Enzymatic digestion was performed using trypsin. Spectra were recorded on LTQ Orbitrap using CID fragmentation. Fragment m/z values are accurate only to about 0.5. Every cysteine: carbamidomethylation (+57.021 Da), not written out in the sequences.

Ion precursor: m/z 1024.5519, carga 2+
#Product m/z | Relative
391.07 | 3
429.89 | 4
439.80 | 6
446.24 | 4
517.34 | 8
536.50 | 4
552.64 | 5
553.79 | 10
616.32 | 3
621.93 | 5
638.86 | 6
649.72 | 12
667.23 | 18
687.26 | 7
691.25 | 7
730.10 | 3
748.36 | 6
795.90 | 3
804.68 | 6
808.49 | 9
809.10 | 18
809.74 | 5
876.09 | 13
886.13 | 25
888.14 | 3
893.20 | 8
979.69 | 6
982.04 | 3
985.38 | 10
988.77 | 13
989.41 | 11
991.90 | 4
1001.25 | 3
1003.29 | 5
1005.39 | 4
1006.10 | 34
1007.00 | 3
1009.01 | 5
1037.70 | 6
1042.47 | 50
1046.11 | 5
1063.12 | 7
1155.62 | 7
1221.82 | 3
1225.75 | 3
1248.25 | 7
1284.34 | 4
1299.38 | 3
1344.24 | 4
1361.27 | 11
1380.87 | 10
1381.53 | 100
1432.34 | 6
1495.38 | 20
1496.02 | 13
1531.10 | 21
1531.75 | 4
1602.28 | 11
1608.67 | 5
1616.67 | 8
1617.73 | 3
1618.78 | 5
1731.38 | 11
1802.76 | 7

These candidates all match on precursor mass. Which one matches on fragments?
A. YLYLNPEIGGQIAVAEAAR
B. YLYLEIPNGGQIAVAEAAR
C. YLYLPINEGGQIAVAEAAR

The peptide is YLYLNPEIGGQIAVAEAAR (A). Number of matched b and y ions: 26 for A, 21 for B and 20 for C.

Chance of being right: 99%
Ion assignments: 446.24 -> y4, 517.34 -> y5 +A, 616.32 -> y6 +V, 687.26 -> y7 +A, 985.38 -> y10 +GQI, 1042.47 -> y11 +G, 1155.62 -> y12 +I, 1381.53 -> y14 +PE, 691.25 -> y14^2+, 1495.38 -> y15 +N, 748.36 -> y15^2+, 1608.67 -> y16 +L, 886.13 -> y17^2+ +Y, 667.23 -> b5, 893.20 -> b7 +PE, 1006.10 -> b8 +I, 1361.27 -> b12, 1531.75 -> b14 +AV, 1802.76 -> b17 +AEA, 876.09 -> b7-NH3, 989.41 -> b8-NH3, 1007.00 -> b8 iso1